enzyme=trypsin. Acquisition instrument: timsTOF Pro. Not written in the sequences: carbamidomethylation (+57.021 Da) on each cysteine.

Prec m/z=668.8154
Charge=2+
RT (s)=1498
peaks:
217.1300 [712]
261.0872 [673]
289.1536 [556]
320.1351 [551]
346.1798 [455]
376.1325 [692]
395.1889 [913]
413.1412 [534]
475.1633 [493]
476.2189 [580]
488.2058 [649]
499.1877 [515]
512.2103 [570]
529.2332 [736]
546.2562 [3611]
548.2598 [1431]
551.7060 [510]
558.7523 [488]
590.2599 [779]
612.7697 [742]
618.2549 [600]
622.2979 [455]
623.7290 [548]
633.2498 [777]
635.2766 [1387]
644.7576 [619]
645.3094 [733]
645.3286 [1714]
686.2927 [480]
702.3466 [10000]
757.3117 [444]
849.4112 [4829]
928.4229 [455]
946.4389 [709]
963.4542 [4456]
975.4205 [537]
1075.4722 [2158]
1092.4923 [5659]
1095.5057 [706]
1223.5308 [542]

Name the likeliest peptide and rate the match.
LMENFGVQENR, almost certain

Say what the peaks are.
261.0872 int(ME), 346.1798 a3, 488.2058 b4, 529.2332 y4-17, 546.2562 y4, 618.2549 b5-17, 635.2766 b5, 645.3286 y5, 702.3466 y6, 849.4112 y7, 963.4542 y8, 1075.4722 y9-17, 1092.4923 y9, 1223.5308 y10

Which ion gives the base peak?
The ion y6 accounts for m/z 702.3466: the last 6 residues (GVQENR), charge 1+.